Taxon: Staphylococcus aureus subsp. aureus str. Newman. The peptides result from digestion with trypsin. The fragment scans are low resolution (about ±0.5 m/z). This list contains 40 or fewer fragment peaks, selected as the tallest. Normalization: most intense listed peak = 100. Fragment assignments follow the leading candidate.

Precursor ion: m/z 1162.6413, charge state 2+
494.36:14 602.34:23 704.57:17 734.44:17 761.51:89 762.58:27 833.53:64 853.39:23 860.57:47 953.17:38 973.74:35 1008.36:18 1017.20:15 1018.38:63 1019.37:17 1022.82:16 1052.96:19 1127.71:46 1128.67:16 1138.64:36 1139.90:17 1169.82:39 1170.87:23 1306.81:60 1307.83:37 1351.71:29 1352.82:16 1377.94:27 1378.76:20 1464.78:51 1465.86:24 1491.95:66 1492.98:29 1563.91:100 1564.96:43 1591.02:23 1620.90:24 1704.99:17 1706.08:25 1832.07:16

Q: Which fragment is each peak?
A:
y4+	494.36
y6+ +PI	704.57
y7+ +G	761.51
y8+ +V	860.57
y9+ +I	973.74
y11+ +PV	1169.82
y12+ +H	1306.81
y13+ +A	1377.94
y14+ +N	1491.95
y15+ +V	1591.02
y16+ +N	1704.99
y16++	853.39
y18++ +SL	953.17
y19++ +Q	1017.20
y20++ +A	1052.96
b6+	734.44
b7+ +V	833.53
b9+ +NA	1018.38
b12+ +HPV	1351.71
b13+ +I	1464.78
b14+ +V	1563.91
b15+ +G	1620.90
y19-H2O++	1008.36
b5-H2O+	602.34
b10-NH3+	1138.64
y7+ isotope	762.58
b9+ isotope	1019.37
y11+ isotope	1170.87
y12+ isotope	1307.83
b12+ isotope	1352.82
y13+ isotope	1378.76
b13+ isotope	1465.86
y14+ isotope	1492.98
b14+ isotope	1564.96

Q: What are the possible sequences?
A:
1) (cam)-YAQSLNVNAHPVIVGPITFVK (0.85)